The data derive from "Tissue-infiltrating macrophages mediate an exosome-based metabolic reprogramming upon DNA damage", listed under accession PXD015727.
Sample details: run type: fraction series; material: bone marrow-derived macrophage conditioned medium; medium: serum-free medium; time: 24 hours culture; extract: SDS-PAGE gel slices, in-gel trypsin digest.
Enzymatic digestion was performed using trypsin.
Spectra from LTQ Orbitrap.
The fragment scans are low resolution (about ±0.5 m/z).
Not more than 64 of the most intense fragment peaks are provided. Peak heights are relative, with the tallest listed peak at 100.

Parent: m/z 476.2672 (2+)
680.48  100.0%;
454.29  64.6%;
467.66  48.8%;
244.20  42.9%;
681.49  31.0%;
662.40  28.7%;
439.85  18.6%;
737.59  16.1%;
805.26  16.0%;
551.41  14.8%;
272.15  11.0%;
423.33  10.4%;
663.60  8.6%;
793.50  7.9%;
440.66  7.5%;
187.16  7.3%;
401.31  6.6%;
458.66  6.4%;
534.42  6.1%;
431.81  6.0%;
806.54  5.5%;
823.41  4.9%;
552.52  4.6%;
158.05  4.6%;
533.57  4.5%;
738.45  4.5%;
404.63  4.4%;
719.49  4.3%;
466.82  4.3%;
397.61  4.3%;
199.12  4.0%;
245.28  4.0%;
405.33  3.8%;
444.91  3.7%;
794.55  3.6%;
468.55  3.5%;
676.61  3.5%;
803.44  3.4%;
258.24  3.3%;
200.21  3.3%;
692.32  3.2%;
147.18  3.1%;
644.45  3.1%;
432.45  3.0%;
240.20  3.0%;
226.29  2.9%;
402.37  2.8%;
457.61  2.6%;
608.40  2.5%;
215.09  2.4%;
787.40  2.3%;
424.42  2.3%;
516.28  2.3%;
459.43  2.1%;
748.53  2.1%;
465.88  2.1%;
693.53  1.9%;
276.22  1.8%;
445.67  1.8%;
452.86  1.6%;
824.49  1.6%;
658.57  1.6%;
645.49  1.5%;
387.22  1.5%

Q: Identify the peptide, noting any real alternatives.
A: [Carbamidomethyl]-TIEKFEK - fairly high

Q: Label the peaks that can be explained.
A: {"147.18": "y1", "244.20": "a2", "258.24": "y2-H2O", "272.15": "b2", "276.22": "y2", "401.31": "b3", "405.33": "y3-H2O", "423.33": "y3", "424.42": "y3 isotope", "467.66": "precursor-H2O 2+", "534.42": "y4-NH3", "551.41": "y4", "552.52": "y4 isotope", "662.40": "y5-H2O", "680.48": "y5", "681.49": "y5 isotope", "787.40": "b6-H2O", "793.50": "y6", "794.55": "y6 isotope"}

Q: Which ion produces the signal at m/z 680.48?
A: What appears at m/z 680.48 is y5, namely the last 5 residues (EKFEK), charge 1+.

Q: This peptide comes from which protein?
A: Elongation factor 1-alpha 1 (Eef1a1, P10126), residues 38 to 44 (other genes whose proteins hold it: 1).

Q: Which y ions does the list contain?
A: y1, y2, y3, y4, y5 and y6.